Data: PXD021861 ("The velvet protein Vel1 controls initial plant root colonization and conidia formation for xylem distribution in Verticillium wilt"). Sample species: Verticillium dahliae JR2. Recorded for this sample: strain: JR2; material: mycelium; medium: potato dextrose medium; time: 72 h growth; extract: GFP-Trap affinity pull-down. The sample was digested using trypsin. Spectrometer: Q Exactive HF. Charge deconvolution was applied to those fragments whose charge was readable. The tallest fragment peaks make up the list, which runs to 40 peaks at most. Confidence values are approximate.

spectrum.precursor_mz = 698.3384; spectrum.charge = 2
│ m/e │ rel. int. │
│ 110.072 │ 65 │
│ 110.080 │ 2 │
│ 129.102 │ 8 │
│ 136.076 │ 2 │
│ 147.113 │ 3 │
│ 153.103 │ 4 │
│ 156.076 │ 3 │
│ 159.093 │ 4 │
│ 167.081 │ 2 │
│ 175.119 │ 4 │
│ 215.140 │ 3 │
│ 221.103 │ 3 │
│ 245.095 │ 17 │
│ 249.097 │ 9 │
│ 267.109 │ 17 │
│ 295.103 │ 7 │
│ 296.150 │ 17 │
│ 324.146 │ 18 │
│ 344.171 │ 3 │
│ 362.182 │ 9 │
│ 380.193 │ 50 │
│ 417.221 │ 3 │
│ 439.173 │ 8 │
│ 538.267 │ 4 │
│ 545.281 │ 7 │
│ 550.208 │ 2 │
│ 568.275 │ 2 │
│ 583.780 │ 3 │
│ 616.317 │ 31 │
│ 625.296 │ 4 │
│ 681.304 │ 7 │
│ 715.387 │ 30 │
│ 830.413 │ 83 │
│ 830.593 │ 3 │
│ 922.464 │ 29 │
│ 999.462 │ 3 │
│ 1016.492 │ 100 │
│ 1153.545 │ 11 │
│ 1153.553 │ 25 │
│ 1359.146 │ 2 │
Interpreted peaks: {"y1 +R": 175.119, "y4 +NAG": 417.221, "y5 +Q": 545.281, "y6 +A": 616.317, "y7 +V": 715.387, "y8 +D": 830.413, "y9 +W": 1016.492, "y10 +H": 1153.553, "b3 +IEH": 380.193, "b5 +WD": 681.304, "y9-NH3": 999.462, "y10-H2O^2": 568.275, "b3-H2O": 362.182, "a2": 215.140, "internal EH-H2O": 249.097, "internal EH": 267.109, "internal HW-CO": 296.150, "internal HW": 324.146, "internal HWD": 439.173, "imm H": 110.072, "imm W": 159.093}
Candidate: IEHWDVAQNAGR [0.99]
PTMs: none
Formula: C60H90N20O19
Intensity explained: 82%
Cleavages seen: 8 of 11
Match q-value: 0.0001